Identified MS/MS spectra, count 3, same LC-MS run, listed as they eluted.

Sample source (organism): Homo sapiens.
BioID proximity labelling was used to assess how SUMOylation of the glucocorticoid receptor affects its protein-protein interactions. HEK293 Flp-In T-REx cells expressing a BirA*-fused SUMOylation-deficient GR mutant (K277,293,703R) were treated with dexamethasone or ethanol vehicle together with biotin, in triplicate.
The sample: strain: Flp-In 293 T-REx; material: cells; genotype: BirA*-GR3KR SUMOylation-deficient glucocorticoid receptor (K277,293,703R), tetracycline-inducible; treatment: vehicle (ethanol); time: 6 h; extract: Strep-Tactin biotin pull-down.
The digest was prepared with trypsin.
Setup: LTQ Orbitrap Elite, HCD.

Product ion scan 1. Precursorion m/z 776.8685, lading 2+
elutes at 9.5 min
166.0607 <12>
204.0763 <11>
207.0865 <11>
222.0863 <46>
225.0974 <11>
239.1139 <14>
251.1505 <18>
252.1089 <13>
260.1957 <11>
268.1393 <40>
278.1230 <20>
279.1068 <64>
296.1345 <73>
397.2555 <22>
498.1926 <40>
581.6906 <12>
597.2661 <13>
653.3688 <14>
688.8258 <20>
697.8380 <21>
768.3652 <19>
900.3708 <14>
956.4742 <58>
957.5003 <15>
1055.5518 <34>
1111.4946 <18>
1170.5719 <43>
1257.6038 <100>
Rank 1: [Carbamidomethyl]-THSDVSSEQQHLK (85%); or anything else (15%)
Mods: carbamidomethylation on the N-terminus; Formula: C63H101N21O25; Precursor error: -3.4 ppm; Backbone bonds with an ion: 8 of 12
Fragment ions: HS-H2O internal = 207.0865, HS internal = 225.0974, HL internal = 251.1505, y2 = 260.1957, a2 = 268.1393, b2-H2O = 278.1230, b2 = 296.1345, y3 = 397.2555, b4 = 498.1926, b5 = 597.2661, y5 = 653.3688, y12-H2O 2+ = 688.8258, y12 2+ = 697.8380, prec-NH3 2+ = 768.3652, b8 = 900.3708, y8 = 956.4742, y9 = 1055.5518, y10 = 1170.5719, y11 = 1257.6038

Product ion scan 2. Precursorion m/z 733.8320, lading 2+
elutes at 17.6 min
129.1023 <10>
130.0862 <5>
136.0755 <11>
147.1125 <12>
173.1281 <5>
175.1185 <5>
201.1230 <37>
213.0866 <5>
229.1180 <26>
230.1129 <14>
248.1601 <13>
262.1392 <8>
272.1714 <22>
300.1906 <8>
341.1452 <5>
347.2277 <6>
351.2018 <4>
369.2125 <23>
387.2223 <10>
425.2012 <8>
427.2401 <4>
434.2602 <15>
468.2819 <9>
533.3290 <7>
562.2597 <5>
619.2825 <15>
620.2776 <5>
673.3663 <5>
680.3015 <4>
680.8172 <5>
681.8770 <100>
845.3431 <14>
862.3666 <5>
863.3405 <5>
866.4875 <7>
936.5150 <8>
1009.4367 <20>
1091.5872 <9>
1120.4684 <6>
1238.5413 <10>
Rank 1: VETQFQN[Deamidated]GHYDK (95%)
Mods: deamidation on N7; Formula: C64H91N17O23; Precursor error: +1.4 ppm; Backbone bonds with an ion: 8 of 11
Fragment ions: y1-H2O = 129.1023, y1-NH3 = 130.0862, imm Y = 136.0755, y1 = 147.1125, a2 = 201.1230, b2 = 229.1180, y2 = 262.1392, y3 = 425.2012, y4 = 562.2597, y5 = 619.2825, y7-NH3 = 845.3431, y7 = 862.3666, y8 = 1009.4367, y9-NH3 = 1120.4684, y10 = 1238.5413

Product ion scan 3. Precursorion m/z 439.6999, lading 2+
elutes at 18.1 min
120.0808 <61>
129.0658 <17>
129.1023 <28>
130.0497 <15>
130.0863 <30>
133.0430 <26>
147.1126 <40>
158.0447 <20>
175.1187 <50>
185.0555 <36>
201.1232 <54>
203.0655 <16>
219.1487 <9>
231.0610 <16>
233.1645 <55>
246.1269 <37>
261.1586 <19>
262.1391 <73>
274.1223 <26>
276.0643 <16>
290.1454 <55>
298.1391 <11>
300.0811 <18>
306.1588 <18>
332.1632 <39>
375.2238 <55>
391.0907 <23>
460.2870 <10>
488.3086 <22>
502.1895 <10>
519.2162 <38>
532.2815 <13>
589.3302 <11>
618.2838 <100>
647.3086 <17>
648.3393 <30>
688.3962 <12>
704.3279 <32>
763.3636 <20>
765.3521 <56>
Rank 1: N[Deamidated]DC[Carbamidomethyl]IIDK (99%)
Mods: deamidation on N1 and carbamidomethylation on C3; Formula: C35H59N9O15S; Precursor error: +0.1 ppm; Backbone bonds with an ion: 6 of 6
Fragment ions: y1-H2O = 129.1023, y1-NH3 = 130.0863, imm C(cam) = 133.0430, y1 = 147.1126, a2 = 203.0655, b2 = 231.0610, y2 = 262.1391, y3 = 375.2238, b3 = 391.0907, y4 = 488.3086, y5 = 648.3393, y6 = 763.3636